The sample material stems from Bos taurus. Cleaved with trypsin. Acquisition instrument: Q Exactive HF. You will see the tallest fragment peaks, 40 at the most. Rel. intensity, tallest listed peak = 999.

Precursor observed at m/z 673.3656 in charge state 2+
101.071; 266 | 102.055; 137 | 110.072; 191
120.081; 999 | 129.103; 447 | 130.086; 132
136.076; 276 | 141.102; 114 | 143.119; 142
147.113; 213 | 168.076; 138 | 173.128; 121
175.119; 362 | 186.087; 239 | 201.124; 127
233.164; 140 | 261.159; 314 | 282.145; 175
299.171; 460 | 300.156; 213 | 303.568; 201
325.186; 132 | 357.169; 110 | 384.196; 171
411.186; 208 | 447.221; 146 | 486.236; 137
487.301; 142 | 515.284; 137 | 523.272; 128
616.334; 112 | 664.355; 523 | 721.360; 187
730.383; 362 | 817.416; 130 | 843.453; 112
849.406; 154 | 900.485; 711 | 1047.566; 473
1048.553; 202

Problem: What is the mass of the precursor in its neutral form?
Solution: 1344.717 Da; that is (m/z − 1.00728) times 2.

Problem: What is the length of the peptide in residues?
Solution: Residue count: 12.

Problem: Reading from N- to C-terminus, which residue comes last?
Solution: The residue is arginine (R).

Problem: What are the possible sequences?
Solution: QGLFGLNEAQLR
Certainty: secure, 99%

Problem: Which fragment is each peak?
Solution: 101.071: a1, 102.055: Imm-E, 120.081: Imm-F, 168.076: b2-18, 175.119: y1, 186.087: b2, 233.164: internal LF-28, 261.159: internal LF, 282.145: b3-17, 299.171: b3, 486.236: b5-17, 487.301: y4, 515.284: y9-18^2, 616.334: b6, 664.355: prec-18^2, 730.383: b7, 843.453: y7, 900.485: y8, 1047.566: y9